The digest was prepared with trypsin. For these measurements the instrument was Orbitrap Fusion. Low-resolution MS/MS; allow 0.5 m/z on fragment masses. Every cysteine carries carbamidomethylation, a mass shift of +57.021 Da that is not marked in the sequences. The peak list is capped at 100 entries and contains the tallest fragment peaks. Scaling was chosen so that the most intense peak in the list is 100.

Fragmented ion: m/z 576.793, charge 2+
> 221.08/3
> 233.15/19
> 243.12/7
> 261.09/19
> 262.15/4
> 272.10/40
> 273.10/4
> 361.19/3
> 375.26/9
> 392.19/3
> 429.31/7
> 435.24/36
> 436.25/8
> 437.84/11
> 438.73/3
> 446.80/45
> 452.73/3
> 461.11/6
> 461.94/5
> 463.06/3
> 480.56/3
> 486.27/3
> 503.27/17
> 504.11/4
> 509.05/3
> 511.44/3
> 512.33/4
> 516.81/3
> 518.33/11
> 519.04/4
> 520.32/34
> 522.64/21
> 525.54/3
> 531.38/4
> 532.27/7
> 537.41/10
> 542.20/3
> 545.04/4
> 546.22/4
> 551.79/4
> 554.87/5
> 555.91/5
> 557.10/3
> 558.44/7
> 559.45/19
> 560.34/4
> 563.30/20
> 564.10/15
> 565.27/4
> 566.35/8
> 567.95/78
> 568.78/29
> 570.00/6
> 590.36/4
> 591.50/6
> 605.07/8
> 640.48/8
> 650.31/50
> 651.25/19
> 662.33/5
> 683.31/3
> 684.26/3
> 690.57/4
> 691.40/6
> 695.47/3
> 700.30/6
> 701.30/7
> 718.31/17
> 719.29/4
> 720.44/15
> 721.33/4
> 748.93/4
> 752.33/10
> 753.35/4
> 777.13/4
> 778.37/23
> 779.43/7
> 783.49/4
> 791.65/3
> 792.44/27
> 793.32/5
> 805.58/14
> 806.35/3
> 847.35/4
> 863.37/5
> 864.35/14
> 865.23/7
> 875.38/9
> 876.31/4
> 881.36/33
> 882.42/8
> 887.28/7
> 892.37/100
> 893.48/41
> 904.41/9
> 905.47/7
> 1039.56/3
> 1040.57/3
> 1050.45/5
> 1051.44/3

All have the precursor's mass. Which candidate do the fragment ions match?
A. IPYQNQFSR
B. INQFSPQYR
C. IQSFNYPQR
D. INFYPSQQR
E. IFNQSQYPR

Best fit: E

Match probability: 0.99
Assignments: 892.37 [y7], 567.95 [parent-H2O++], 650.31 [y5], 446.80 [y7++], 893.48 [y7 iso1], 272.10 [y2], 435.24 [y3], 520.32 [y8++], 881.36 [b7], 778.37 [y6], 563.30 [y4], 233.15 [a2], 651.25 [y5 iso1], 261.09 [b2], 718.31 [b6], 503.27 [b4], 864.35 [b7-NH3], 437.84 [y7-H2O++], 875.38 [y7-NH3], 375.26 [b3], 882.42 [b7 iso1], 436.25 [y3 iso1], 865.23 [b7-NH3 iso1], 779.43 [y6 iso1], 701.30 [b6-NH3], 243.12 [b2-H2O], 700.30 [b6-H2O], 863.37 [b7-H2O], 719.29 [b6 iso1], 590.36 [b5], 504.11 [b4 iso1], 876.31 [y7-NH3 iso1], 1039.56 [y8], 486.27 [b4-NH3]